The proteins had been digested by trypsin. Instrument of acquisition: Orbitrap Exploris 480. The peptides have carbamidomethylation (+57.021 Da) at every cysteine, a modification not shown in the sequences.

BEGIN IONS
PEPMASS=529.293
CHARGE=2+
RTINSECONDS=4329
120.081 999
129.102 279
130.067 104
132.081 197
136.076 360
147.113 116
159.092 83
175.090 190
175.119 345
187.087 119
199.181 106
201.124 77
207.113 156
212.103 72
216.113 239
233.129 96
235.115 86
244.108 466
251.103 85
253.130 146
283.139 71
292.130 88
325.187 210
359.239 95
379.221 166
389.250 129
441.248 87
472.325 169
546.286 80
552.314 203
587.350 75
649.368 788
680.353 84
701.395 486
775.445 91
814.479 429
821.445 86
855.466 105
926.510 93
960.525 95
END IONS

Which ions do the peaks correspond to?
mz,ion
175.12,y1 +R
359.24,y3 +AL
472.33,y4 +I
587.35,y5 +D
701.40,y6 +N
814.48,y7 +I
244.11,b2 +GW
216.11,a2
159.09,immonium W

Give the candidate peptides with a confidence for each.
GWINDIALR (confidence 0.99)

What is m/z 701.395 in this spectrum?
For m/z 701.395, the assignment is y6: the last 6 residues (NDIALR), charge 1+.